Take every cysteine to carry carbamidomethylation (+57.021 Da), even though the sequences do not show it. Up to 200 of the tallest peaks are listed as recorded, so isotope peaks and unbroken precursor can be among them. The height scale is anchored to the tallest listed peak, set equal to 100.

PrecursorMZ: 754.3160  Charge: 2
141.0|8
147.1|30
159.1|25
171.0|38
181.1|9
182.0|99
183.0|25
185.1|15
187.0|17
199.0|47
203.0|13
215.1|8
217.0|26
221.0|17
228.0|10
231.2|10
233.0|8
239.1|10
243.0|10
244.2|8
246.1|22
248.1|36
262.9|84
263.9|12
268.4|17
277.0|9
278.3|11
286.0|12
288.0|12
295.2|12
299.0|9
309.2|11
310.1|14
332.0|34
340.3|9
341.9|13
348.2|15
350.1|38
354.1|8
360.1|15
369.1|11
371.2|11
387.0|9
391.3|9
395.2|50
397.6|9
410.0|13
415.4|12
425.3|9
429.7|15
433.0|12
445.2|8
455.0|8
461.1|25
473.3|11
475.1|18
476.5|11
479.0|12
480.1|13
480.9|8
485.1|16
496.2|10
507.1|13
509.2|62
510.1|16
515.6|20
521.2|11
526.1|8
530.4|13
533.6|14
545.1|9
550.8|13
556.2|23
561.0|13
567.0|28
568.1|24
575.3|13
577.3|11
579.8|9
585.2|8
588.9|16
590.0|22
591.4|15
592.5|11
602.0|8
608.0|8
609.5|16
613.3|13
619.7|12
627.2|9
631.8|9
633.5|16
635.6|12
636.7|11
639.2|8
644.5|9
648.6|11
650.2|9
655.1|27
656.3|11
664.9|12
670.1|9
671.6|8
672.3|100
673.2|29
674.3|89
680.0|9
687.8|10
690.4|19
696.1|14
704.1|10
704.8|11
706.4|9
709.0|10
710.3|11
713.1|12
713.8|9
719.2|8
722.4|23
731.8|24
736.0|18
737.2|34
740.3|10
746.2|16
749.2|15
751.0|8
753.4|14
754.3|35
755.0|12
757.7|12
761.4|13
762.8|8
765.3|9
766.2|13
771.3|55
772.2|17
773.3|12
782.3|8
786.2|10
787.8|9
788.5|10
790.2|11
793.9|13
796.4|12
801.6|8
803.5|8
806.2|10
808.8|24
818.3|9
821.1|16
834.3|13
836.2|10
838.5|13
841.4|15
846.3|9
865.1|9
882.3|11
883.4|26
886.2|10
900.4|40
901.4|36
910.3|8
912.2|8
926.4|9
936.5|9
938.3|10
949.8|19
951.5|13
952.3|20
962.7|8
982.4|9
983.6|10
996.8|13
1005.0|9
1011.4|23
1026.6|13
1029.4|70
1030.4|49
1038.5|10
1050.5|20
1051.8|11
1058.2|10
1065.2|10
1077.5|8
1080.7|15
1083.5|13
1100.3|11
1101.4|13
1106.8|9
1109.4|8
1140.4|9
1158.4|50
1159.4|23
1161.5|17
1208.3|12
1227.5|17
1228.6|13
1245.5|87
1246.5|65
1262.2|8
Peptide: DM[+15.9949]SEEEVYNFTK, 0.99
Modifications: oxidation on M2
Chemical formula: C64H94N14O26S
Calculated monoisotopic mass: 1506.6184 Da
Mass error: -0.7 ppm
Bonds covered: 10 of 11
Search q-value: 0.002
Protein: TRAP transporter solute receptor, TAXI family (HMPREF0389_00704, D6GPT1)
Taxon: Filifactor alocis
Neutral mass: 1506.617 Da
Peptide ends: one end was not made by the enzyme
Matched peaks: 147.1 = y1; 248.1 = y2; 395.2 = y3; 509.2 = y4; 672.3 = y5; 771.3 = y6; 900.4 = y7; 1029.4 = y8; 1158.4 = y9; 1245.5 = y10; 262.9 = b2; 350.1 = b3; 479.0 = b4; 737.2 = b6; 836.2 = b7; 332.0 = b3-H2O; 719.2 = b6-H2O; 510.1 = y4 13C; 673.2 = y5 13C; 772.2 = y6 13C; 1030.4 = y8 13C; 1159.4 = y9 13C; 1246.5 = y10 13C

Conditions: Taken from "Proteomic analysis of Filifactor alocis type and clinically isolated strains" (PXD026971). Organism: Filifactor alocis. Recorded for this sample: material: cells; medium: fastidious anaerobe agar; time: 3 days; extract: tryptic digest (PreOmics iST). Enzymatic digestion was performed using trypsin. MS instrument: Orbitrap Fusion | fragmentation: HCD. Fragments were measured at unit resolution, so match them within 0.5 m/z.